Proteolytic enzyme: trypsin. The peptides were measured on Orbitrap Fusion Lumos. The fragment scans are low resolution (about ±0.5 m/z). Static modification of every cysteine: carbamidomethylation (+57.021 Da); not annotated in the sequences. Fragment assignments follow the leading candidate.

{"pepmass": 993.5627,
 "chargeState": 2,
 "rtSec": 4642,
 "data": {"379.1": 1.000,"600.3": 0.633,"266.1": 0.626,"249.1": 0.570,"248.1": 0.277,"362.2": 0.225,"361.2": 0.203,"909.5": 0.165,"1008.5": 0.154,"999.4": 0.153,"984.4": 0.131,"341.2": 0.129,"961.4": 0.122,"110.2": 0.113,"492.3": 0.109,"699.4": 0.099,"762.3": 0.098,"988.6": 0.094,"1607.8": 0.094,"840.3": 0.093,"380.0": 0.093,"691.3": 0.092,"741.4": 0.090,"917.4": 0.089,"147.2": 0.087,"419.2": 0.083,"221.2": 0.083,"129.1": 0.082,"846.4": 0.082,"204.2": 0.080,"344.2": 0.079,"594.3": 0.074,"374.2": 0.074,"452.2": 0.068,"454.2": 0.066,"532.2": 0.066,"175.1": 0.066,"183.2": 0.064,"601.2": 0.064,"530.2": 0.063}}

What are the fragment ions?
147.2 y1+ +K, 374.2 y3+ +NL, 600.3 y5+ +PE, 699.4 y6+ +V, 846.4 y7+ +F, 917.4 y8+ +A, 988.6 y9+ +A, 1607.8 y15+, 266.1 b2+ +QH, 379.1 b3+ +I, 129.1 y1-H2O+, 248.1 b2-H2O+, 249.1 b2-NH3+, 361.2 b3-H2O+, 362.2 b3-NH3+, 530.2 b5-NH3+, 984.4 p-H2O++, 110.2 immonium H, 380.0 b3+ isotope, 601.2 y5+ isotope

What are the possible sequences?
QHIPAPILQAAFVPENLK [99%]